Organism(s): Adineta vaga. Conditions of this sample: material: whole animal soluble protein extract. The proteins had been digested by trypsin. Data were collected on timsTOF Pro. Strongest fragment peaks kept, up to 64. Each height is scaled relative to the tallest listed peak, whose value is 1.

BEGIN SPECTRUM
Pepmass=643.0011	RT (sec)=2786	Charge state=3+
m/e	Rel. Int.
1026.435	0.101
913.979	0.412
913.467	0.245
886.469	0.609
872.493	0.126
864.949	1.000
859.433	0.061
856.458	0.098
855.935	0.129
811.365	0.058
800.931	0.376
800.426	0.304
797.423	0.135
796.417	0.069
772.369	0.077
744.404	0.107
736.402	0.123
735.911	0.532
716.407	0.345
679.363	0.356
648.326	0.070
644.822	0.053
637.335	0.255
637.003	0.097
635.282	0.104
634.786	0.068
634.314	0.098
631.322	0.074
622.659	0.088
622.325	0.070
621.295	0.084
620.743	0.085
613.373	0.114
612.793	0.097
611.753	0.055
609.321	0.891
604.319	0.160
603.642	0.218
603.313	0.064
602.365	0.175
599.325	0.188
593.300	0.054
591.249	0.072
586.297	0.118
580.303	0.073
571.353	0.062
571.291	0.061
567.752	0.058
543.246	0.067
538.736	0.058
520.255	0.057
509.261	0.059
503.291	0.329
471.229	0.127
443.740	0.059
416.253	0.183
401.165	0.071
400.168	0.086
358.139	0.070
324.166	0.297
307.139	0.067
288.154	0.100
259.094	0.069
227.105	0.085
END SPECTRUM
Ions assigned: y4 (503.29), y5 (602.37), y6 (716.41), y8 (872.49), y12 2+ (679.36), y13 2+ (735.91), y14 2+ (800.43), y15 2+ (864.95), y16 2+ (913.47), y16 3+ (609.32), b7 (797.42), y15-H2O 2+ (855.94), p-H2O 3+ (637.00), p-NH3 3+ (637.34), y14 2+ isotope (800.93)
Top candidate: TPEEIAREEGVNVSQLR
Match probability: 99%
Mass error: +0.4 ppm
Intensity explained: 50%
Backbone bonds with an ion: 10 of 16
Order taken from the database: A6-R7, G10-V11, S14-R17